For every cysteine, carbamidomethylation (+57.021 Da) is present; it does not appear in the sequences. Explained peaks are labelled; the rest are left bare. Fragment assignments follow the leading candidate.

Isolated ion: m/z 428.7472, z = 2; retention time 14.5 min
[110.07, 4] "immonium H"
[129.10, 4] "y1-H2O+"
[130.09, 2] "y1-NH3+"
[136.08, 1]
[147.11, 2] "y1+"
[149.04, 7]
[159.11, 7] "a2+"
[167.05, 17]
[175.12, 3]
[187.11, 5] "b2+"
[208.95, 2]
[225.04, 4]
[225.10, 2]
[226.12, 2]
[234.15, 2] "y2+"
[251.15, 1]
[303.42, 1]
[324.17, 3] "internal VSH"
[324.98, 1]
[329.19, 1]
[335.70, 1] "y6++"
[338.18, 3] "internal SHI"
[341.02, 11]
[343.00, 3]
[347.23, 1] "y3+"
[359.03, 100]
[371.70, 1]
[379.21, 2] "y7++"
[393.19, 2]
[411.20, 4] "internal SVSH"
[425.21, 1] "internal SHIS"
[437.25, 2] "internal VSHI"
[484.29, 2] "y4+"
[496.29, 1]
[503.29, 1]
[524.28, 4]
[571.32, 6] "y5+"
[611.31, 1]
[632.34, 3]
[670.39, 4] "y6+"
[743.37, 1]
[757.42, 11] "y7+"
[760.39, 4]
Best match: VSVSHISK (99%)
Chemical formula: C37H65N11O12
Theoretical neutral mass: 855.4814 Da
Share of listed intensity explained: 28%
Bonds covered: 7 of 7
Stretches of unproven order: none

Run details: The peptides come from proteins digested with trypsin. The peptides were measured on Q Exactive HF-X.